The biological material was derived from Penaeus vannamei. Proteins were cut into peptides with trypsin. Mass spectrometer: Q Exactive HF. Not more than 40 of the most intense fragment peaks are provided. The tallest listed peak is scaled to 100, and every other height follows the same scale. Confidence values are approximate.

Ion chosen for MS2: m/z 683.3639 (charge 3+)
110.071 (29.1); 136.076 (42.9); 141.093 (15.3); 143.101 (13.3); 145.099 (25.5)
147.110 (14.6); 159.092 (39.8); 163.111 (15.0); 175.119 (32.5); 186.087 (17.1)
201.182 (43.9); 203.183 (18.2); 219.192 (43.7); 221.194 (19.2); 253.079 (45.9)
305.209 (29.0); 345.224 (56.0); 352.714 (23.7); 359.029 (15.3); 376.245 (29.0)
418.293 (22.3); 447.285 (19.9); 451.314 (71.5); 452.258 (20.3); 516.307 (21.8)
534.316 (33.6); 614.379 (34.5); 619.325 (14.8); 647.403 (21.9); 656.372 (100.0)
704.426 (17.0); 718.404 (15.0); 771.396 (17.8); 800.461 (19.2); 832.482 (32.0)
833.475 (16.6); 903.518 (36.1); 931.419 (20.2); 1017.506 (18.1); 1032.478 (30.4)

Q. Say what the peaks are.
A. 175.119 is y1 +R; 345.224 is y3 +GL; 656.372 is y6 +PVD; 771.396 is y7 +D; 931.419 is y8 +C(+57.02); 1032.478 is y9 +T; 376.245 is b1 +(+304.21)-A; 447.285 is b2 +A; 534.316 is b3 +S; 647.403 is b4 +L; 704.426 is b5 +G; 832.482 is b6 +Q; 903.518 is b7 +A; 516.307 is b3-18; 186.087 is internal-GQ

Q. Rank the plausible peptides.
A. (+304.21)-AASLGQALTC(+57.02)DPVDGLR (high, 99%)

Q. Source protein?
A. Putative hemocytin (C7M84_019118, A0A3R7P7D5), residues 1326 to 1342.

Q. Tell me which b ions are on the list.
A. b1, b2, b3, b4, b5, b6 and b7.